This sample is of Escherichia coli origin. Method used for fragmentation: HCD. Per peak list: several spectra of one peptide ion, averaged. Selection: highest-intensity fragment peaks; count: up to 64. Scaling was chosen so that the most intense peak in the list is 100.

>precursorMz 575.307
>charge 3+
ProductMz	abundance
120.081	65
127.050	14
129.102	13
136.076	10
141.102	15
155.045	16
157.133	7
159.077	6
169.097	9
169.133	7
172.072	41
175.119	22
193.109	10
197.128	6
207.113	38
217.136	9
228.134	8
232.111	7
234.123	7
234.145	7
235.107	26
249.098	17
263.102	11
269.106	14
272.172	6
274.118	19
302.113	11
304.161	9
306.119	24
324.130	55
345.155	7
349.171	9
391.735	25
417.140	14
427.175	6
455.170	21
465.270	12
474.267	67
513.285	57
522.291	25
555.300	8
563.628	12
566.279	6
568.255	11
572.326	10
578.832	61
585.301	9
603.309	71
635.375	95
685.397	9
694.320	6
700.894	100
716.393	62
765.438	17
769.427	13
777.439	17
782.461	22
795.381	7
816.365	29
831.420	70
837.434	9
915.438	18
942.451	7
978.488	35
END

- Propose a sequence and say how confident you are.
  GEHMIINFPIGSRPR (0.99)

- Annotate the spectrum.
  m/z 120.08: immonium F
m/z 159.08: a2
m/z 175.12: y1
m/z 228.13: int IN
m/z 269.11: int HM
m/z 272.17: y2
m/z 306.12: b3-H2O
m/z 324.13: b3
m/z 391.74: y7 2+
m/z 427.18: a4
m/z 455.17: b4
m/z 465.27: y8 2+
m/z 513.29: y9-H2O 2+
m/z 522.29: y9 2+
m/z 555.30: y5-NH3
m/z 568.26: b5
m/z 572.33: y5
m/z 578.83: y10 2+
m/z 635.38: y11 2+
m/z 700.89: y12 2+
m/z 765.44: y7-NH3
m/z 769.43: y13 2+
m/z 782.46: y7
m/z 795.38: b7
m/z 942.45: b8